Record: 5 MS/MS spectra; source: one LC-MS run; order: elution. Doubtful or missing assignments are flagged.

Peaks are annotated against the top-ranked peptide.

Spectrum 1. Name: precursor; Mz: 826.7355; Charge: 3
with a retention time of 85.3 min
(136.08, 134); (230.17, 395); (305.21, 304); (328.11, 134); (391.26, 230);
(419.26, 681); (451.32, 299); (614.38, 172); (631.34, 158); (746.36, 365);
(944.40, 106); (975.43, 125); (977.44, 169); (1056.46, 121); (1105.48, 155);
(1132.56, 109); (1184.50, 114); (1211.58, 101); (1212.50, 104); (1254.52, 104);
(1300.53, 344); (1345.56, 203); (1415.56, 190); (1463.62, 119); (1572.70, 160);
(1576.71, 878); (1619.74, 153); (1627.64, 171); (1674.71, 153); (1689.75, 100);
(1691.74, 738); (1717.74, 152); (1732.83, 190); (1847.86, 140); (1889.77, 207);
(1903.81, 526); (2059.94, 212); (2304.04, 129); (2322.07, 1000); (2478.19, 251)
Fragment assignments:
136.08	immonium Y
305.21	tag ion
328.11	internal-PDD
391.26	a1
419.26	b1
451.32	y1
614.38	y2
631.34	b3
746.36	b4
1619.74	y10
1689.75	a12
1717.74	b12
1732.83	y11
1847.86	y12
2059.94	y14
2478.19	precursor
Top hit: [+304.2071]-NPDDITQEEYGEFYK[+304.2071] with a sodium ion in place of a proton (+21.982 Da) (unlocalised) (confidence 90%)

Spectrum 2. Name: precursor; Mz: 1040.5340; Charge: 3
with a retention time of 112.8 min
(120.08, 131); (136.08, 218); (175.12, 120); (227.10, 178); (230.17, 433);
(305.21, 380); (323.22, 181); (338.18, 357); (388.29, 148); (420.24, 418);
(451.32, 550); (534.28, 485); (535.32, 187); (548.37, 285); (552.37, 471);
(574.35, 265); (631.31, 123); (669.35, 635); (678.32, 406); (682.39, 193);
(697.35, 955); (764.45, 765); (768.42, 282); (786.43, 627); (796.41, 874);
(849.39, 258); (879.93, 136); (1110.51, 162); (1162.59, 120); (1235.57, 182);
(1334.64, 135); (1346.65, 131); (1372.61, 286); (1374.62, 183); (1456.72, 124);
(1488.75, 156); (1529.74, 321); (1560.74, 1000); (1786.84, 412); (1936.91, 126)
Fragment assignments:
136.08	immonium Y
227.10	internal-PE
305.21	tag ion
420.24	b1
451.32	y1
534.28	b2
552.37	y2
669.35	a3
697.35	b3
764.45	y4
768.42	a4
796.41	b4
1162.59	y18++
1529.74	b11
1786.84	b13
Top hit: [+304.2071]-DNYVPEVSALDQEIIEVDPDTK[+304.2071] + a sodium ion in place of a proton (+21.982 Da) (site open) (confidence 40%)

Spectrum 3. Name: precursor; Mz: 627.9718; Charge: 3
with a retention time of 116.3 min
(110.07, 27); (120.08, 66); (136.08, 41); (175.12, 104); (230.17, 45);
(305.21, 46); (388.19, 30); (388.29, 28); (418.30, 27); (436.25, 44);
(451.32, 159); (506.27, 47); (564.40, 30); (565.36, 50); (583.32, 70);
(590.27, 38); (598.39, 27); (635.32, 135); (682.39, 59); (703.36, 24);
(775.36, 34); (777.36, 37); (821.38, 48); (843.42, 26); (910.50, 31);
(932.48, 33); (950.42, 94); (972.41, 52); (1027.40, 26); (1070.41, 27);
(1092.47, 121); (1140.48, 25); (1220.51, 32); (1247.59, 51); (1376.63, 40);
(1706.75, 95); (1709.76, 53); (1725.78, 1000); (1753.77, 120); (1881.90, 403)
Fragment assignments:
120.08	immonium F
175.12	y1
305.21	tag ion
436.25	b1
506.27	y4
583.32	b2
635.32	y5
682.39	b3
821.38	y7
932.48	b5
950.42	y8
1070.41	y9-NH3
1247.59	b8
1376.63	b9
1881.90	precursor
Top hit: [+304.2071]-MFVLDEADEMLSR and a sodium ion in place of a proton (+21.982 Da), position not fixed by the fragments (confidence 90%)

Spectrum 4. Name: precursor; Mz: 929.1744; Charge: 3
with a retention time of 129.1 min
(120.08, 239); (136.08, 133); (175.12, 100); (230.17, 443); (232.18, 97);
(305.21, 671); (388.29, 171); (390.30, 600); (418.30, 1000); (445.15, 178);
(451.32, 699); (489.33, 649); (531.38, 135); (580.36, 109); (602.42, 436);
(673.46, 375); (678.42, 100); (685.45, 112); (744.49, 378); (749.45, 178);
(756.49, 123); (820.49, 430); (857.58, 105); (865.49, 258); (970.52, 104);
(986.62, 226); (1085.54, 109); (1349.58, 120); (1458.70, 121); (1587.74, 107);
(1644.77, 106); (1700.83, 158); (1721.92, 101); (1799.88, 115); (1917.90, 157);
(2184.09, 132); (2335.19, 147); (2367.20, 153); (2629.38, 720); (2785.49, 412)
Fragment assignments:
305.21	tag ion
390.30	a1
418.30	b1
451.32	y1
489.33	b2
602.42	b3
673.46	b4
744.49	b5
857.58	b6
986.62	b7
1458.70	y10
1587.74	y11
1700.83	y12
1721.92	b13
1799.88	y13
2184.09	y17
2335.19	b19
2785.49	precursor
Top hit: [+304.2071]-IAIAALEVLEEENLAENADK[+304.2071] plus a sodium ion in place of a proton (+21.982 Da), site not determined (confidence 90%)

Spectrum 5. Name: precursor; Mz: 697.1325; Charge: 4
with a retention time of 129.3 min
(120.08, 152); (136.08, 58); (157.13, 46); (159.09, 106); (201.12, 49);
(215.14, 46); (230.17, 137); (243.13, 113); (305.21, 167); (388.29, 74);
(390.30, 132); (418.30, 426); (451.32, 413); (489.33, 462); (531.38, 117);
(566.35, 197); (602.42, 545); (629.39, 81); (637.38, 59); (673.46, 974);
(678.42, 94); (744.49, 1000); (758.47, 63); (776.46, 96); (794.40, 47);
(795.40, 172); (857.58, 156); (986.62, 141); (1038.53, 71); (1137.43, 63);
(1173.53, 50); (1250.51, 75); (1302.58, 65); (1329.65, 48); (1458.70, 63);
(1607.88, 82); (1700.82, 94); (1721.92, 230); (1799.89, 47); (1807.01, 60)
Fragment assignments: none made
Top hit: no confident match

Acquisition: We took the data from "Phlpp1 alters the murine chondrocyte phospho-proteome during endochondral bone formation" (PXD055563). Organism(s): Mus musculus. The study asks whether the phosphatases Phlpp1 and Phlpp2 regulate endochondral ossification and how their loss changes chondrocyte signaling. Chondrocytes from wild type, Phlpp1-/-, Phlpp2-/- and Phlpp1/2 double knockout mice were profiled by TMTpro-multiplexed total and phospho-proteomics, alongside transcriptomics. The sample: material: chondrocytes; extract: total protein (unenriched); fraction: 01. Enzyme used for proteolysis: trypsin. MS instrument: Orbitrap Fusion Lumos.